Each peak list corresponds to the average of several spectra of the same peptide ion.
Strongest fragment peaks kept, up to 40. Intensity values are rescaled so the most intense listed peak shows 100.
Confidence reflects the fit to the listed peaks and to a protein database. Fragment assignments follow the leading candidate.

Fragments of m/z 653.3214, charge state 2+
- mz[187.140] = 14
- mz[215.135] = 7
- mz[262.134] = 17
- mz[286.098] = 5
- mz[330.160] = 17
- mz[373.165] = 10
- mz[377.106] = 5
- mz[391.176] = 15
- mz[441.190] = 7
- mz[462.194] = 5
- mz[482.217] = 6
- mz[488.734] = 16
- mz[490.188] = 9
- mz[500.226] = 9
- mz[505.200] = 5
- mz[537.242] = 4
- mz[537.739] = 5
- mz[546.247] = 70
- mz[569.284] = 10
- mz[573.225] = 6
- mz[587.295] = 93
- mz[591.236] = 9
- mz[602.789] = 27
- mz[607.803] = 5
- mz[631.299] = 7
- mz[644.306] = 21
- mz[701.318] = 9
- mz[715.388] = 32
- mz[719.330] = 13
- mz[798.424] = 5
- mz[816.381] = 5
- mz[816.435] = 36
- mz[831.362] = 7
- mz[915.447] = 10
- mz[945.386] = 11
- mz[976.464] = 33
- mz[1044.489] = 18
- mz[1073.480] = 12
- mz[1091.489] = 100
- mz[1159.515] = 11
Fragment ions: 262.134 (y2 +DK), 391.176 (y3 +E), 587.295 (y5 +PV), 715.388 (y6 +K), 816.435 (y7 +T), 976.464 (y8 +C(cam)), 488.734 (y8++), 1091.489 (y9 +D), 546.247 (y9++), 602.789 (y10++ +I), 215.135 (b2 +TI), 330.160 (b3 +D), 490.188 (b4 +C(cam)), 591.236 (b5 +T), 719.330 (b6 +K), 816.381 (b7 +P), 915.447 (b8 +V), 1044.489 (b9 +E), 1159.515 (b10 +D), 373.165 (y3-H2O), 569.284 (y5-H2O), 798.424 (y7-H2O), 1073.480 (y9-H2O), 537.242 (y9-H2O++), 537.739 (y9-NH3++), 573.225 (b5-H2O), 701.318 (b6-H2O), 187.140 (a2), 462.194 (a4), 644.306 (precursor-H2O++), 377.106 (DC(cam)T internal), 441.190 (PVED internal), 505.200 (DC(cam)TK internal)
Proposed peptide: TIDC(cam)TKPVEDK (very high)
PTMs: carbamidomethylation on C4 | Molecular formula: C54H92N14O21S | Monoisotopic mass: 1304.6282 Da | Bonds covered: 10 of 10 | Residues whose order the peaks leave open: none

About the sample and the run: Sample species: Zea mays. Precursors were fragmented using CID.